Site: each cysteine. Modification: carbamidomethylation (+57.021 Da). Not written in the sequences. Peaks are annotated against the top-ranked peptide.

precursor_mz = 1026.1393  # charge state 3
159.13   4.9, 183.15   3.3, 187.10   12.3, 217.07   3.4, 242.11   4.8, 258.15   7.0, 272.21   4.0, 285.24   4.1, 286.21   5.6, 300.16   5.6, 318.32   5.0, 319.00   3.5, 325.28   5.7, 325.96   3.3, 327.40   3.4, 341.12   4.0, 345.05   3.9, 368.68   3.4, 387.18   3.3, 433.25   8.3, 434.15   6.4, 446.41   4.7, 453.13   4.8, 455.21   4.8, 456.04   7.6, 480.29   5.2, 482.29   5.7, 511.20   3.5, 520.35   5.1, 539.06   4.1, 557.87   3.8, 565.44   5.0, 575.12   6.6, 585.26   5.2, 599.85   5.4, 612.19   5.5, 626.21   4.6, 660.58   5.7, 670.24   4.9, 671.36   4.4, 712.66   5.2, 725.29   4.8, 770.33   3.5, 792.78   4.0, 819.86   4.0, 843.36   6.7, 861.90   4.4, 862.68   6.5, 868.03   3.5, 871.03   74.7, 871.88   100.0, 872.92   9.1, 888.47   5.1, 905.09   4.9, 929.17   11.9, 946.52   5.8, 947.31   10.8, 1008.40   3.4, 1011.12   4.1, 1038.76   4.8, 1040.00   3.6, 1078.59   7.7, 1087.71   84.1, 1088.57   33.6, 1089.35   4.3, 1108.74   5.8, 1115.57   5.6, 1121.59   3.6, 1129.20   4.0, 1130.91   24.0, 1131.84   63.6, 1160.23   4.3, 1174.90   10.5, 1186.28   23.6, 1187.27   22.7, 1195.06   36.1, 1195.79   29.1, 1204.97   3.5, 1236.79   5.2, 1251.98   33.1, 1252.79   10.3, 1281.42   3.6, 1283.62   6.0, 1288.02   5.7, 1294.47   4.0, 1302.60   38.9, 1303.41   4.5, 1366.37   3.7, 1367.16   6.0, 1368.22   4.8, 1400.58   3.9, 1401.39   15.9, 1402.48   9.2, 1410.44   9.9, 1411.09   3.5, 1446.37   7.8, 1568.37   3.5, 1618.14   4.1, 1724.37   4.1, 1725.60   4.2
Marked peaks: 159.13 = a2, 187.10 = b2, 258.15 = b3, 286.21 = y2-NH3, 345.05 = b4, 433.25 = y3-NH3, 575.12 = b6, 871.88 = y14 2+, 929.17 = y15 2+, 1087.71 = y18 2+, 1130.91 = y19 2+, 1186.28 = y20-H2O 2+, 1195.06 = y20 2+, 1251.98 = y21 2+, 1302.60 = y22 2+, 1401.39 = y24-H2O 2+ or y11, 1410.44 = y24 2+
First choice: GEASETLQSPGYDPSRPESFFQQ[Deamidated]SFQR
How sure: toss-up
Could also be: GEASETLQSPGYDPSRPESFFQ[Deamidated]QSFQR (toss-up); GEASETLQSPGYDPSRPESFFQQSFQ[Deamidated]R (long shot)
The peaks do not settle the modification site.
Source protein: Membrane-associated tyrosine- and threonine-specific cdc2-inhibitory kinase (PKMYT1, Q99640) | Species: Homo sapiens | Measured neutral mass: 3075.396 Da

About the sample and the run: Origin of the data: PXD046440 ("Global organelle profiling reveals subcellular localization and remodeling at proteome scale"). Organisms in this study: Homo sapiens and Human coronavirus OC43. Native immunoprecipitation of endogenously tagged proteins from HEK293 cells, on-bead tryptic digestion; reverse-phase nanoLC (EasyNano 1200) coupled to Orbitrap Fusion Lumos. Conditions of this sample: strain: HEK293; material: cells. Proteins were digested with trypsin. The peptide ions were fragmented by HCD; the mass spectrometer was Orbitrap Fusion Lumos. Fragment tolerance: 0.5 m/z.